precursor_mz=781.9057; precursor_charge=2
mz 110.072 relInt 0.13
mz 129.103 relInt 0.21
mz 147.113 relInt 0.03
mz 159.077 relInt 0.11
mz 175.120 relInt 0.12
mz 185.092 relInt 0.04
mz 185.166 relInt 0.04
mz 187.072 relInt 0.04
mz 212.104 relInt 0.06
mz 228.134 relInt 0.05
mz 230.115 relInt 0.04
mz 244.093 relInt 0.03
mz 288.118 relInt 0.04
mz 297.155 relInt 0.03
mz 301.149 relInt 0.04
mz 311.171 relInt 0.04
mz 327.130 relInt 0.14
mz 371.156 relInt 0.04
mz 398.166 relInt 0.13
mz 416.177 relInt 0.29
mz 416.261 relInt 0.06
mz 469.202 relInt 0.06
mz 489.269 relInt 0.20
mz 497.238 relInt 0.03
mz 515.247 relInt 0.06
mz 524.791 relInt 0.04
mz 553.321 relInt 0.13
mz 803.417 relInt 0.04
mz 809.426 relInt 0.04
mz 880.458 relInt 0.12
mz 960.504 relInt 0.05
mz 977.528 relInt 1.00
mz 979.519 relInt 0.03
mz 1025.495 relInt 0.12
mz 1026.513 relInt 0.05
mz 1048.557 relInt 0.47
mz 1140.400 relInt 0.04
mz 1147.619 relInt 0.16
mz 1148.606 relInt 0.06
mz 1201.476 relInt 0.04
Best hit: DATGAVAPAGAQHGIAR
Reliability: 99%
Mods: none
Molecular formula: C65H107N23O22
Calculated mass: 1561.7961 Da
Precursor error: +0.5 ppm
Matched intensity: 81%
Backbone bonds with an ion: 10 of 16
From protein: NADH-ubiquinone oxidoreductase 19.3 kDa subunit, mitochondrial (G17A4.170, O47950)
Protein's organism: Neurospora crassa
Observed mass: 1561.797 Da
Labelled peaks: imm. H 110.072, a2 159.077, y1 175.120, b2 187.072, int. ATG-H2O 212.104, int. GAV 228.134, int. ATG 230.115, b3 288.118, int. APAG 297.155, int. ATGA 301.149, b4-H2O 327.130, b5-H2O 398.166, b5 416.177, y4 416.261, y10²⁺ 489.269, b6-H2O 497.238, b6 515.247, y11²⁺ 524.791, y5 553.321, y8 809.426, y9 880.458, y10-NH3 960.504, y10 977.528, y11 1048.557, y12 1147.619

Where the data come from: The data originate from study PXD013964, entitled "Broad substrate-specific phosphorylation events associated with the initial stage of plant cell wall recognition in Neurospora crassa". Source organism: Neurospora crassa. The peptides result from digestion with trypsin. The instrument used was Q Exactive.